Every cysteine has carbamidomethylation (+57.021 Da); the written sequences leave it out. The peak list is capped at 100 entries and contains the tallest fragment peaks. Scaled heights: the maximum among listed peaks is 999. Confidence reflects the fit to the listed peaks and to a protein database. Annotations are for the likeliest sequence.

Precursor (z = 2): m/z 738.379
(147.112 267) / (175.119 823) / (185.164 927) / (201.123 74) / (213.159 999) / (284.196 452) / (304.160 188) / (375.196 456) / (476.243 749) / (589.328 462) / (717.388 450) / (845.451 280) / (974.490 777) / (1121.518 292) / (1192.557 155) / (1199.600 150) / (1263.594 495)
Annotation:
175.12	y1
304.16	y2
375.20	y3
476.24	y4
589.33	y5
717.39	y6
845.45	y7
974.49	y8
1121.52	y9
1192.56	y10
1263.59	y11
213.16	b2
284.20	b3
1199.60	y11-CH4SO
185.16	a2
Proposed peptide: VLAAM(ox)EQQITAER
Match confidence: almost certain, 99%
Molecular formula: C61H106N18O22S | Theoretical neutral mass: 1474.7450 Da | Intensity explained: 96% | Backbone bonds with an ion: 11 of 12 | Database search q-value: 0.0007 | Measured neutral mass: 1474.743 Da

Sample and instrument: Proteolysis was carried out with trypsin. Instrument | Q Exactive HF.